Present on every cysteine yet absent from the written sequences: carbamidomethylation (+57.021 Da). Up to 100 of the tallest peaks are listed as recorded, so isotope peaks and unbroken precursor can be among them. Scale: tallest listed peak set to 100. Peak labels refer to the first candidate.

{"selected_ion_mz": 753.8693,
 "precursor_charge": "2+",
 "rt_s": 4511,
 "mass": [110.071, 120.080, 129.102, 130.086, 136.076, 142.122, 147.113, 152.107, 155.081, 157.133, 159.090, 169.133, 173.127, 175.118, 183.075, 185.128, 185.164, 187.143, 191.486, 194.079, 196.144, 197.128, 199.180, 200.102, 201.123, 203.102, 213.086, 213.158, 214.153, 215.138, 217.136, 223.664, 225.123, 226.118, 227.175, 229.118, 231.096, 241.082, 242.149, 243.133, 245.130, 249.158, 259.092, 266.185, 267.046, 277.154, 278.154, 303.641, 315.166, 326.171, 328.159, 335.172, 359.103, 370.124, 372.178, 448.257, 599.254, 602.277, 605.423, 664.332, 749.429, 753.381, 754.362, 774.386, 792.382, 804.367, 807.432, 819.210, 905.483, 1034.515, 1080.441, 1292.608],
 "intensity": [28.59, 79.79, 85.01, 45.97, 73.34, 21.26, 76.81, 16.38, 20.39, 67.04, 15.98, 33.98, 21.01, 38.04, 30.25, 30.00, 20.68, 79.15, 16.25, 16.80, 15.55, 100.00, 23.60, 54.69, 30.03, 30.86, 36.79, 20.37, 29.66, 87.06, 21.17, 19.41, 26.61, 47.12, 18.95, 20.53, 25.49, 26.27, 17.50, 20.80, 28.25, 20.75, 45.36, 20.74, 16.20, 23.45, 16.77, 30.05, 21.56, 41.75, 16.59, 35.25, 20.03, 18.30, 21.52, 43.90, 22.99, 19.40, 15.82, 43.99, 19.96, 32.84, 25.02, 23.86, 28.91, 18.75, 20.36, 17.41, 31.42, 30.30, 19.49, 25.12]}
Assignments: 147.113: y1; 278.154: y2; 335.172: y3; 448.257: y4; 664.332: y6; 792.382: y7; 905.483: y8; 1034.515: y9; 1292.608: y11; 215.138: b2; 602.277: b5; 129.102: y1-H2O; 130.086: y1-NH3; 774.386: y7-H2O; 197.128: b2-H2O; 326.171: b3-H2O; 187.143: a2; 372.178: int EEL
ID: LTEEELQTDLGMK
Confidence in the match: very high
Error: -2.8 ppm; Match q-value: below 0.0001; Protein: NAD(+) hydrolase SARM1 (SARM1, Q6SZW1); Residues the ladder does not order: L1-T2, T8-D9

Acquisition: Species in the dataset: Caenorhabditis elegans and Homo sapiens. Digest: trypsin. Acquired on Q Exactive HF with HCD.